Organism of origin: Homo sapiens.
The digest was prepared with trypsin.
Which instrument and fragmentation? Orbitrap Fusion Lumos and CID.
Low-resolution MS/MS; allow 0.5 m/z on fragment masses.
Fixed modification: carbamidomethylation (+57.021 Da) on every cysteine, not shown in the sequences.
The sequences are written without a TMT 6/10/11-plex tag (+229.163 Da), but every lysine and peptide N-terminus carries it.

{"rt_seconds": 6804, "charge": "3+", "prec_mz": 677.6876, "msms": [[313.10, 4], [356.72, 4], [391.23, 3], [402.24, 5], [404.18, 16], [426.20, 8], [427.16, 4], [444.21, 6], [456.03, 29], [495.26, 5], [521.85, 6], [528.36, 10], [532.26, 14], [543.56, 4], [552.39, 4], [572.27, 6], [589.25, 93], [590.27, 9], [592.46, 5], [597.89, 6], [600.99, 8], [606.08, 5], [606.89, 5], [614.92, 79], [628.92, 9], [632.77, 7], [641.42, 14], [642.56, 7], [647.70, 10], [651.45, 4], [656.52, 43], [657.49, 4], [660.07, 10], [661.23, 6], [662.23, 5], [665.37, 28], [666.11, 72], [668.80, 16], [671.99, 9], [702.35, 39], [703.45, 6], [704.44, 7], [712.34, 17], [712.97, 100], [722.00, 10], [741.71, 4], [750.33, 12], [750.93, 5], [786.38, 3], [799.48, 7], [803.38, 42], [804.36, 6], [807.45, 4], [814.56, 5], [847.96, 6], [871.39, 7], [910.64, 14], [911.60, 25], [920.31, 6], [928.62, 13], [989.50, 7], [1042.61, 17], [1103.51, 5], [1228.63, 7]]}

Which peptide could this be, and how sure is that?
QGLLASENWTLGQNDR
Assignment confidence: 0.99

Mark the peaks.
m/z 712.97: b11-H2O++
m/z 589.25: y5
m/z 614.92: b9++
m/z 656.52: b10-H2O++
m/z 803.38: y7
m/z 702.35: y6
m/z 665.37: b10++
m/z 1042.61: b8
m/z 712.34: b5
m/z 404.18: y3
m/z 532.26: y4
m/z 641.42: b4
m/z 928.62: b7
m/z 750.33: b12++
m/z 660.07: y11++
m/z 722.00: b11++
m/z 528.36: b3
m/z 671.99: prec-H2O+++
m/z 590.27: y5 isotope
m/z 989.50: y8
m/z 799.48: b6
m/z 642.56: b4 isotope
m/z 1228.63: b9
m/z 572.27: y5-NH3
m/z 703.45: y6 isotope
m/z 521.85: b8++
m/z 804.36: y7 isotope
m/z 495.26: y8++
m/z 402.24: y7++
m/z 814.56: b13++
m/z 1103.51: y9
m/z 552.39: y9++
m/z 786.38: y7-NH3

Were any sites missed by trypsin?
The peptide contains none.

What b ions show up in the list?
b3, b4, b5, b6, b7, b8, b9, b10, b11, b12 and b13.

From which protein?
Unconventional myosin-VIIb (MYO7B, Q6PIF6), residues 1535 to 1550.